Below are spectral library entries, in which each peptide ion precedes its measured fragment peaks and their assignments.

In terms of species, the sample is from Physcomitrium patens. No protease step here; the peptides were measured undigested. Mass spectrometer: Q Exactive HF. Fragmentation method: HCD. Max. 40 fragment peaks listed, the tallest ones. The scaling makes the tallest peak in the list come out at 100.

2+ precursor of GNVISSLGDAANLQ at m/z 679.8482
* 120.081 -> 12;
* 129.102 -> 20;
* 130.050 -> 32 [y1-NH3];
* 133.065 -> 27;
* 133.086 -> 17;
* 147.076 -> 79 [y1];
* 172.072 -> 57 [b2];
* 178.203 -> 31;
* 243.145 -> 18 [a3];
* 260.160 -> 35 [y2];
* 271.140 -> 100 [b3];
* 280.023 -> 11;
* 280.191 -> 44;
* 282.019 -> 10;
* 304.023 -> 28;
* 306.019 -> 10;
* 337.126 -> 18;
* 339.202 -> 10;
* 356.230 -> 10 [a4];
* 365.122 -> 13;
* 366.061 -> 19;
* 368.056 -> 11;
* 370.072 -> 11;
* 370.208 -> 11 [int(AANL)];
* 374.203 -> 19 [y3];
* 384.071 -> 17;
* 384.224 -> 16 [b4];
* 386.067 -> 10;
* 428.214 -> 12 [y4-NH3];
* 475.208 -> 12;
* 480.107 -> 13;
* 498.118 -> 26;
* 525.232 -> 20;
* 542.257 -> 20;
* 671.299 -> 11 [y7-NH3];
* 688.327 -> 13 [y7];
* 811.398 -> 10;
* 829.409 -> 13;
* 975.478 -> 10 [y10];
* 1212.613 -> 11 [b13]
Probability correct: 99%

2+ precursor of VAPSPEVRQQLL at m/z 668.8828
* 129.102 -> 7;
* 133.086 -> 13;
* 138.055 -> 5;
* 143.118 -> 9 [a2];
* 157.097 -> 15 [int(PS-CO)];
* 171.113 -> 9 [b2];
* 177.112 -> 6;
* 178.195 -> 7;
* 178.205 -> 11;
* 185.092 -> 35 [int(PS)];
* 225.043 -> 5;
* 239.095 -> 6;
* 245.187 -> 5 [y2];
* 355.071 -> 10;
* 359.029 -> 29;
* 361.027 -> 12;
* 369.699 -> 6;
* 426.241 -> 11;
* 429.089 -> 6;
* 430.090 -> 11;
* 431.088 -> 6;
* 461.742 -> 13;
* 491.789 -> 77 [y8++];
* 504.287 -> 7;
* 518.284 -> 16;
* 535.305 -> 7 [y9++];
* 575.323 -> 6 [y10-NH3++];
* 583.831 -> 100 [y10++];
* 619.350 -> 13 [y11++];
* 651.382 -> 4;
* 657.405 -> 6 [y5];
* 756.474 -> 12 [y6];
* 851.474 -> 5;
* 885.513 -> 5 [y7];
* 900.039 -> 7;
* 900.541 -> 9;
* 982.569 -> 85 [y8];
* 1069.600 -> 24 [y9];
* 1079.586 -> 7;
* 1166.652 -> 32 [y10]
Probability correct: 99%

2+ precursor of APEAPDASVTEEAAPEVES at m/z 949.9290
* 178.202 -> 11;
* 199.108 -> 12 [int(PE-CO)];
* 217.082 -> 13 [y2-H2O];
* 227.103 -> 63 [int(PE)];
* 229.118 -> 19 [int(EV)];
* 298.140 -> 17 [b3];
* 298.177 -> 10;
* 326.171 -> 50 [int(PEV)];
* 334.161 -> 11 [y3];
* 369.177 -> 9 [b4];
* 397.208 -> 7 [int(APEV)];
* 427.219 -> 7;
* 455.214 -> 46 [int(PEVE)];
* 526.251 -> 7;
* 542.247 -> 10 [y5-H2O];
* 560.257 -> 100 [y5];
* 581.257 -> 9 [b6];
* 599.269 -> 14;
* 631.294 -> 15 [y6];
* 634.787 -> 11;
* 652.294 -> 9 [b7];
* 670.306 -> 7;
* 767.358 -> 5;
* 820.385 -> 6 [b9-H2O];
* 838.395 -> 11 [b9];
* 900.395 -> 10;
* 939.443 -> 6 [b10];
* 971.432 -> 14;
* 997.452 -> 5;
* 1024.462 -> 6;
* 1042.469 -> 15;
* 1068.484 -> 9 [b11];
* 1179.515 -> 5 [b12-H2O];
* 1197.528 -> 15 [b12];
* 1250.552 -> 7 [b13-H2O];
* 1268.564 -> 24 [b13];
* 1311.609 -> 6 [a14];
* 1321.592 -> 16 [b14-H2O];
* 1339.602 -> 60 [b14];
* 1565.696 -> 6 [b16]
Probability correct: 99%